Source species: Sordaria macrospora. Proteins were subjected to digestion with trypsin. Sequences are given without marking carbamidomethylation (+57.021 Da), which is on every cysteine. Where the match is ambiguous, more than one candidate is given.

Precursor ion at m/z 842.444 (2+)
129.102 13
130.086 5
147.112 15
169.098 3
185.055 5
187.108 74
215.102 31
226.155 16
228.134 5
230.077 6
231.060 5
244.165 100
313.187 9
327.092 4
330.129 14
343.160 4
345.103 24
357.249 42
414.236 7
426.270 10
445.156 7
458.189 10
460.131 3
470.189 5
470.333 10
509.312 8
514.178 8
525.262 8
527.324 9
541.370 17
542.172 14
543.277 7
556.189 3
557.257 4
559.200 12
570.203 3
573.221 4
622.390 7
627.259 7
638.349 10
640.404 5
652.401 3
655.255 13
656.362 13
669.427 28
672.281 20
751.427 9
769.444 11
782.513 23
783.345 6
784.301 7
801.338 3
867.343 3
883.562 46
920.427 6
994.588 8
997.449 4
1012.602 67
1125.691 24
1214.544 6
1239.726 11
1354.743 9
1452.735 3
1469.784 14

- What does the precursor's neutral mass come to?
  1682.873 Da, obtained as 2 × (m/z − 1.00728).

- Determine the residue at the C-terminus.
  Lysine [K].

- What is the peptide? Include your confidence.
  DVDDNLETIQALLPK, 99%

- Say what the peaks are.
  129.102 [y1-H2O] | 130.086 [y1-NH3] | 147.112 [y1] | 187.108 [a2] | 215.102 [b2] | 226.155 [y2-H2O] | 228.134 [int NL] | 230.077 [int DN] | 231.060 [int DD] | 244.165 [y2] | 313.187 [int IQA] | 330.129 [b3] | 343.160 [int DNL] | 345.103 [int DDN] | 357.249 [y3] | 414.236 [int TIQA] | 426.270 [int IQAL] | 445.156 [b4] | 458.189 [int DDNL] | 470.333 [y4] | 541.370 [y5] | 542.172 [b5-NH3] | 559.200 [b5] | 652.401 [y6-NH3] | 655.255 [b6-NH3] | 669.427 [y6] | 672.281 [b6] | 782.513 [y7] | 784.301 [b7-NH3] | 883.562 [y8] | 994.588 [y9-H2O] | 997.449 [b9-H2O] | 1012.602 [y9] | 1125.691 [y10] | 1214.544 [b11] | 1239.726 [y11] | 1469.784 [y13]

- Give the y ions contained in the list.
  y1, y2, y3, y4, y5, y6, y7, y8, y9, y10, y11 and y13.